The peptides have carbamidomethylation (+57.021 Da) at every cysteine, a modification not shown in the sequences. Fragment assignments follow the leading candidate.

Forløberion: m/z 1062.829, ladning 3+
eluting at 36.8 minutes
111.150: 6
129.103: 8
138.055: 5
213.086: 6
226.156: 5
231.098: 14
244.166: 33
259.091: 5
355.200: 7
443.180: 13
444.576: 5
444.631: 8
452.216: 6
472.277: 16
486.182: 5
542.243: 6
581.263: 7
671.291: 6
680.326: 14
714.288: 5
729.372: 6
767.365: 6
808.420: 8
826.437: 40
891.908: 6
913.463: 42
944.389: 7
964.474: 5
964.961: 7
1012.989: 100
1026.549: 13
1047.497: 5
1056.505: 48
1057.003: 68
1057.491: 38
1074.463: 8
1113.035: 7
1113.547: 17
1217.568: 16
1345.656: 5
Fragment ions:
  244.166 y2+ +PK
  472.277 y4+ +VE
  1217.568 y11+
  1345.656 y12+ +K
  1012.989 y18++
  1056.505 y19++ +S
  1113.035 y20++ +I
  231.098 b2+ +TE
  129.103 y1-H2O+
  226.156 y2-H2O+
  355.200 y3-H2O+
  1047.497 y19-H2O++
  213.086 b2-H2O+
  486.182 b5-H2O+
  944.389 b9-H2O+
  259.091 internal-EE
  443.180 internal-PTED
  452.216 internal-PPQE
  542.243 internal-PTEDV
  671.291 internal-PTEDVE
  680.326 internal-PPQEEV
  1057.003 y19++ isotope
Proposed sequence: TESGEETDLISPPQEEVKSSEPTEDVEPK (good)
Modifications: none
Calculated mass: 3185.4623 Da
Intensity explained: 63%
Source protein: Trans-Golgi network integral membrane protein 2 (TGOLN2, O43493)
Protein's organism: Homo sapiens

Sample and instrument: The sample comes from Homo sapiens. Digested with trypsin. The fragments were produced by HCD.